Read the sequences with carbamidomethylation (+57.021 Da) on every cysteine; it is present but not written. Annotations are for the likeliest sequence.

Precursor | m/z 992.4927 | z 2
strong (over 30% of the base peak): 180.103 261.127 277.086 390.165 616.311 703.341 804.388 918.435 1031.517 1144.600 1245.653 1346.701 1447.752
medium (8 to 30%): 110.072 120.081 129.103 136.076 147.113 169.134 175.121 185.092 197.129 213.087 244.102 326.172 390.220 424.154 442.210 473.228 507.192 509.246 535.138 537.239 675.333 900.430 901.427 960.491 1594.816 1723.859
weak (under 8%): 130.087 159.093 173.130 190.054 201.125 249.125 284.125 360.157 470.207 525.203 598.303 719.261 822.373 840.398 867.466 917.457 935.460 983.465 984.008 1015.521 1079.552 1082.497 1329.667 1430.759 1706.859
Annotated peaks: 120.081 -> F immonium, 129.103 -> y1-H2O, 130.087 -> y1-NH3, 147.113 -> y1, 159.093 -> W immonium, 185.092 -> int(SP), 197.129 -> b2-CH4SO, 249.125 -> int(FT), 261.127 -> b2, 277.086 -> int(M(+15.99)E), 284.125 -> int(PEG), 326.172 -> b3-CH4SO, 390.220 -> y3, 424.154 -> int(M(+15.99)EF), 470.207 -> int(PEGW), 509.246 -> a4, 525.203 -> int(M(+15.99)EFT), 537.239 -> b4, 598.303 -> y5-H2O, 616.311 -> y5, 675.333 -> b6-CH4SO, 703.341 -> y6, 804.388 -> y7, 822.373 -> b7-H2O, 900.430 -> y8-H2O, 901.427 -> y8-H2O iso1, 918.435 -> y8, 935.460 -> b8-H2O, 960.491 -> parent-CH4SO++, 1031.517 -> y9, 1144.600 -> y10, 1245.653 -> y11, 1329.667 -> y12-NH3, 1346.701 -> y12, 1447.752 -> y13, 1594.816 -> y14, 1723.859 -> y15
Likeliest peptide: IM(+15.99)EFTTTLLNTSPEGWK
Match confidence: 99%
Also possible: none close
Mods: oxidation on M2
Calculated monoisotopic mass: 1982.9659 Da
Precursor mass error: +2.5 ppm
Intensity explained: 70%
Backbone bonds with an ion: 13 of 16
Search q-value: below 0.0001
Source protein: DNA-dependent protein kinase catalytic subunit (PRKDC, P78527)
Position in protein: 1341-1357
Organism: Homo sapiens
Neutral mass: 1982.971 Da
Stretches of unproven order: I1-M2, P13-E14, G15-W16

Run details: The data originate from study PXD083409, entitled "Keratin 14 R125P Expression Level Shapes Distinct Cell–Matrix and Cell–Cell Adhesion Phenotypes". Sample: Homo sapiens. Cells grown 72 h, crosslinked with DTBP, lysed in RIPA, cell bodies washed off, adhesion complexes scraped, acetone-precipitated, in-gel trypsin digested; nanoLC-MS/MS (UltiMate 3000, Q Exactive HF, 60 min gradient), Mascot/Scaffold spectral counting. Recorded for this sample: material: integrin adhesion complexes from keratinocytes; time: 72 h culture; extract: DTBP-crosslinked integrin adhesion complex isolation, in-gel trypsin digestion. The peptides result from digestion with trypsin. The measurements were made on Q Exactive HF.